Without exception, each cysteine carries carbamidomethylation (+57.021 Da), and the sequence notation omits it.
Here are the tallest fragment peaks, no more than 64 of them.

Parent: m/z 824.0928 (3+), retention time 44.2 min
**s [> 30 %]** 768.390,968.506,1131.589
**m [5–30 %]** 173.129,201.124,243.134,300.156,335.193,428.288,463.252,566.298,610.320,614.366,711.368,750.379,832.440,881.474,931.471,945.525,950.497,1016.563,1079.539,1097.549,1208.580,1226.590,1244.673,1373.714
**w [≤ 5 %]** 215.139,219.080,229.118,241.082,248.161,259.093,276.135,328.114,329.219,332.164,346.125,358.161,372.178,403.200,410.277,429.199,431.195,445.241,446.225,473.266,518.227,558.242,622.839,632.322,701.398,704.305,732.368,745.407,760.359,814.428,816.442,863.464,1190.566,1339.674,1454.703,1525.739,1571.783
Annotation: y2 +TK = 248.161 | y3 +S = 335.193 | y4 +Q = 463.252 | y5 +F = 610.320 | y6 +T = 711.368 | y7 +G = 768.390 | y8 +L = 881.474 | y9 +S = 968.506 | y10 +E = 1097.549 | y11 +E = 1226.590 | y12 +L = 1339.674 | y13 +D = 1454.703 | y14 +A = 1525.739 | b2 +SL = 201.124 | b3 +K = 329.219 | b4 +V = 428.288 | b5 +W = 614.366 | b6 +S = 701.398 | b7 +M = 832.440 | b8 +L = 945.525 | b8++ = 473.266 | b9 +A = 1016.563 | b10 +D = 1131.589 | b10++ = 566.298 | b11 +L = 1244.673 | b11++ = 622.839 | b12 +E = 1373.714 | y4-H2O = 445.241 | y4-NH3 = 446.225 | y7-H2O = 750.379 | y8-H2O = 863.464 | y9-H2O = 950.497 | y10-H2O = 1079.539 | y11-H2O = 1208.580 | b4-H2O = 410.277 | b7-H2O = 814.428 | b14-H2O = 1571.783 | a2 = 173.129 | int. LE-CO = 215.139 | int. SM = 219.080 | int. DL = 229.118 | int. EE-H2O = 241.082 | int. LE = 243.134 | int. EE = 259.093 | int. FQ = 276.135 | int. LAD = 300.156 | int. EES-H2O = 328.114 | int. SML = 332.164 | int. EES = 346.125 | int. DLE = 358.161 | int. LEE = 372.178 | int. SMLA = 403.200 | int. ADLE = 429.199 | int. MLAD = 431.195
Leading candidate: SLKVWSMLADLEESLGTFQSTK
Est. probability: 0.99
Modifications: none
Formula: C110H176N26O36S
Calculated mass: 2469.2461 Da
Mass error: +4.2 ppm
Explained intensity: 95%
Bonds covered: 19 of 21
Measured neutral mass: 2469.257 Da

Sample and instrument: In terms of species, the sample is from Homo sapiens. Protein digestion was performed with trypsin. MS/MS fragmentation: HCD.